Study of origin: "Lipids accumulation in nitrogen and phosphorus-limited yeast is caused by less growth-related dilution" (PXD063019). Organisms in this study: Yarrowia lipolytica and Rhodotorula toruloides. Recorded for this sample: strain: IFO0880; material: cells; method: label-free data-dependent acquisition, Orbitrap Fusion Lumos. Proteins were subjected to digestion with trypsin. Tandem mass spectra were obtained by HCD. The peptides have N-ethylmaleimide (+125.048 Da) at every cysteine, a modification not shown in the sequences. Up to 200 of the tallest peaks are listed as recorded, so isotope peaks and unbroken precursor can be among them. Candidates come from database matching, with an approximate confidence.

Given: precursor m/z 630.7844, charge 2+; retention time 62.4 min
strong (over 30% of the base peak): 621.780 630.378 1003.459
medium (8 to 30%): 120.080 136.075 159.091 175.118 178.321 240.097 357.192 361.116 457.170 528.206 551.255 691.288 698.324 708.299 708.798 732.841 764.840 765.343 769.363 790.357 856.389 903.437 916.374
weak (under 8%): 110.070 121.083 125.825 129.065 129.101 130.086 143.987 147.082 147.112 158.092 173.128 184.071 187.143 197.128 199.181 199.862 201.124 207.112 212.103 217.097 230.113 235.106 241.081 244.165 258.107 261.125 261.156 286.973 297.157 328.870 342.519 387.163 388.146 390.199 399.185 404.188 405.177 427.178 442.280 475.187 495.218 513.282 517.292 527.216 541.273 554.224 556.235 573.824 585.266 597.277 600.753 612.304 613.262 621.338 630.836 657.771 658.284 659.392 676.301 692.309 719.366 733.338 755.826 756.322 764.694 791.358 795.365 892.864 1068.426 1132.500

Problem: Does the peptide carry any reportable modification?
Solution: Nope.

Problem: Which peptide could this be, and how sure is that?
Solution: QEFSAFFNDR
P(correct): 99%

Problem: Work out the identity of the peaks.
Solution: 175.118 = y1; 404.188 = y3; 551.255 = y4; 698.324 = y5; 769.363 = y6; 856.389 = y7; 1003.459 = y8; 1132.500 = y9; 258.107 = b2; 405.177 = b3; 158.092 = y1-NH3; 240.097 = b2-H2O; 241.081 = b2-NH3; 387.163 = b3-H2O; 388.146 = b3-NH3; 475.187 = b4-NH3; 692.309 = b6-H2O; 230.113 = a2; 621.780 = p-H2O^2; 207.112 = internal FS-CO; 217.097 = internal FS-H2O; 235.106 = internal FS; 120.080 = Imm-F; 121.083 = Imm-F M+1

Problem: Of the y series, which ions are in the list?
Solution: y1, y3, y4, y5, y6, y7, y8 and y9.